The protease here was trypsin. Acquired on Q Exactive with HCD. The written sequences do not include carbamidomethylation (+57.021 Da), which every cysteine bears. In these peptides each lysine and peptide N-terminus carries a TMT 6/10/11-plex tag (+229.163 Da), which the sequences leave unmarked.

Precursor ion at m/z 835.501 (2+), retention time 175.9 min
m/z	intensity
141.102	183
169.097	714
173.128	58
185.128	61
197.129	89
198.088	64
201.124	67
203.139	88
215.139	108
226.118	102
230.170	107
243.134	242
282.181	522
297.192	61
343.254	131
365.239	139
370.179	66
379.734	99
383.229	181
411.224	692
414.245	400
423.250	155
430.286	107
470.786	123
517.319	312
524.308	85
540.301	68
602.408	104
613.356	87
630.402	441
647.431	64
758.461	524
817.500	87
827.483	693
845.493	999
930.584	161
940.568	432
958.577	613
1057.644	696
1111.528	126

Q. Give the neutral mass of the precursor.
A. (m/z − 1.00728) × 2 = 1668.987 Da.

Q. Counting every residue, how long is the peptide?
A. Residues: 14.

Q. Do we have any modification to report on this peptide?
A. No, none.

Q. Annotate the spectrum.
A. 203.139 [y2]; 613.356 [y6]; 343.254 [b1]; 430.286 [b2]; 517.319 [b3]; 630.402 [b4]; 758.461 [b5]; 845.493 [b6]; 958.577 [b7]; 1057.644 [b8]; 185.128 [y2-H2O]; 827.483 [b6-H2O]; 940.568 [b7-H2O]; 602.408 [a4]; 817.500 [a6]; 930.584 [a7]; 141.102 [internal PA-CO]; 169.097 [internal PA]; 173.128 [internal SI-CO]; 197.129 [internal VP]; 201.124 [internal SI]; 215.139 [internal LE-CO]; 243.134 [internal LE]; 282.181 [internal PAL]; 411.224 [internal PALE]; 524.308 [internal PALEI]; 230.170 [tag ion]

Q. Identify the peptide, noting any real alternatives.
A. ISSIQSIVPALEIA - 99%

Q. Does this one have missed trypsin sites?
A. There are none.

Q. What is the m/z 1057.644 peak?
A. Assignment for m/z 1057.644: b8, i.e. the first 8 residues (ISSIQSIV), charge 1+.

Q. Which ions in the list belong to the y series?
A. y2 and y6.

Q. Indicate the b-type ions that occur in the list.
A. b1, b2, b3, b4, b5, b6, b7 and b8.